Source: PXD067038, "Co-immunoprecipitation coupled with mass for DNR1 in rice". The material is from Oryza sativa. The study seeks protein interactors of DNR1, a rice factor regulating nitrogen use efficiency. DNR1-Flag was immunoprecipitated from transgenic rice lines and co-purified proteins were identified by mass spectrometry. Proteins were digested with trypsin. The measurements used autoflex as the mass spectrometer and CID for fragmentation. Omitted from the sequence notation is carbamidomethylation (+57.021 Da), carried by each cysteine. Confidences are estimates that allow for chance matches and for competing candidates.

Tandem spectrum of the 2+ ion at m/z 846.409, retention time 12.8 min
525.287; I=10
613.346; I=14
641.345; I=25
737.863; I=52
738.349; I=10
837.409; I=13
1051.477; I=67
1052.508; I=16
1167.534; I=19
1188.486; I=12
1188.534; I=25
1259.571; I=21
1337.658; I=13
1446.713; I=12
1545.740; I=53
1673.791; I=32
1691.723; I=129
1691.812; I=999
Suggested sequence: VGYIAHPNEADGLHAQ
Match confidence: confident
Formula: C74H110N22O24
Calculated monoisotopic mass: 1690.8063 Da
Order not shown by the fragments: V1-I4, P7-A10, G12-L13
Marked peaks: 525.287 is y5, 613.346 is a6, 641.345 is b6, 737.863 is b14^2, 837.409 is precursor-H2O^2, 1051.477 is y10, 1052.508 is b10, 1167.534 is b11, 1188.534 is y11, 1259.571 is y12, 1337.658 is b13, 1545.740 is b15, 1691.812 is precursor